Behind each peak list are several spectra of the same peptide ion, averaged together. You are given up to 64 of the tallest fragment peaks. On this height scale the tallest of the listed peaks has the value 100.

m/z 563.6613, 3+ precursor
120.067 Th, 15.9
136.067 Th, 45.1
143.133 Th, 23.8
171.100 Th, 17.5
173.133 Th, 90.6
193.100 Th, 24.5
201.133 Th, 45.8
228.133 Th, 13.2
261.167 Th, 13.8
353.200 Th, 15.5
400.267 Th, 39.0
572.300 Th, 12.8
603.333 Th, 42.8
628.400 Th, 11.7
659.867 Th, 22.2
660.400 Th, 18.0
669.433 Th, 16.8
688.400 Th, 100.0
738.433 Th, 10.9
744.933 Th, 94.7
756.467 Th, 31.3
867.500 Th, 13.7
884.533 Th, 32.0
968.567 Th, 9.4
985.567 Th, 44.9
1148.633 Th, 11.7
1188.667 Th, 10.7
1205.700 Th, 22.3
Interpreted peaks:
mz,ion
173.133,a2
228.133,internal GLG
400.267,y4
603.333,y11++
659.867,y12++
669.433,y6
688.400,y13++
738.433,y7-H2O
744.933,y14++
756.467,y7
867.500,y8-NH3
884.533,y8
968.567,y9-NH3
985.567,y9
1148.633,y10
1188.667,y11-NH3
1205.700,y11
Plausible peptides:
1) SLIGLGYTQSLRPGVK - 99%
Molecular formula: C76H129N21O22
Protein match: Non-selective voltage-gated ion channel VDAC3 (Vdac3, Q9R1Z0)
Protein positions: 241-256
Residues whose order the peaks leave open: S1-L2, L11-R12, P13-K16

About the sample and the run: The biological material was derived from Rattus norvegicus. Method used for fragmentation: CID.